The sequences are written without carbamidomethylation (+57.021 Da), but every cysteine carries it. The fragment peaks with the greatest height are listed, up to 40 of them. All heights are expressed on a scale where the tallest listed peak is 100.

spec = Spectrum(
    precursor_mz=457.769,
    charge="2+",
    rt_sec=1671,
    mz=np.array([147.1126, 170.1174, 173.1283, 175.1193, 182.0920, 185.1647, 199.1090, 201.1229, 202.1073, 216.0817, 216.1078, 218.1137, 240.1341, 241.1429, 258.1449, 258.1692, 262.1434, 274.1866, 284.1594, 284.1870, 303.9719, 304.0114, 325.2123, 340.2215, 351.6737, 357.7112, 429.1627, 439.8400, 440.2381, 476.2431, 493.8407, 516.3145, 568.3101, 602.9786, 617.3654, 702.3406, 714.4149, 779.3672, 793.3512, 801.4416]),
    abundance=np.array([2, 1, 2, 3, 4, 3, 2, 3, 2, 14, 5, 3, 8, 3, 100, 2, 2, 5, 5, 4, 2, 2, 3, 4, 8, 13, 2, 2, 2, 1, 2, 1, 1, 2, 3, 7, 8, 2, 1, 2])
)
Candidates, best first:
1. LSPTQQLK (prob. 0.90)
Modifications: none
Explained intensity: 14%
Protein match: NDUFA4 mitochondrial complex-associated-like 2b (A0A286YA77)
Fragment ions:
* 147.1126 = y1
* 173.1283 = a2
* 201.1229 = b2
* 357.7112 = y6++
* 516.3145 = y4
* 617.3654 = y5
* 714.4149 = y6
* 801.4416 = y7

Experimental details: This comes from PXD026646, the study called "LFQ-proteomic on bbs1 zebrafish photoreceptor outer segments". This sample is of Danio rerio origin. Recorded for this sample: material: photoreceptor outer segments (retina); genotype: wild type sibling; time: adult, 5 months; extract: sucrose gradient enriched outer segments. Cleaved with trypsin. Run on Q Exactive HF, fragmented with HCD.